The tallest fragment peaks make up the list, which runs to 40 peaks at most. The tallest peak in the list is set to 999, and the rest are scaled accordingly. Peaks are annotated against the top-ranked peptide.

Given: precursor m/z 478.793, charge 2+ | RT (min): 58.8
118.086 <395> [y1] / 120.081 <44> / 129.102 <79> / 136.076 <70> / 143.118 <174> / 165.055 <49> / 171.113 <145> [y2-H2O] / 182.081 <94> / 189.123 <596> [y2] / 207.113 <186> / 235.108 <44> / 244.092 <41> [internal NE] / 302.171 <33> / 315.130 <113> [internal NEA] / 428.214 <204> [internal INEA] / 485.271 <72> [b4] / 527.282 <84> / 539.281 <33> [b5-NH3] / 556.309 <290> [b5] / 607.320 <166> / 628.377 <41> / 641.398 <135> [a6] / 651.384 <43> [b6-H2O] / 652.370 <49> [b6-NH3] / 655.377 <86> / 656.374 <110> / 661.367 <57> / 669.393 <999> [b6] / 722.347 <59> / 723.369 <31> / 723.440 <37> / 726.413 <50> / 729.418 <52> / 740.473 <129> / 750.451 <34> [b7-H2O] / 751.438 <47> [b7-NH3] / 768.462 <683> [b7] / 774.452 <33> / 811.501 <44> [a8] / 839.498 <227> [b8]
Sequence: KINEAIVAV (prob. 99%)
Modified residues: none | Protein: RNA transcription, translation and transport factor protein (RTRAF, Q9Y224) | Species: Homo sapiens | Observed mass: 955.571 Da | Order not fixed by the main ion series: K1-E4

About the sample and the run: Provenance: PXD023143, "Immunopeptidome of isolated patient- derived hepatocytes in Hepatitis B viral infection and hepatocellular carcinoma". Organism: Homo sapiens. The peptides were analyzed without enzymatic digestion. Instrument: Orbitrap Fusion Lumos; fragmentation: HCD.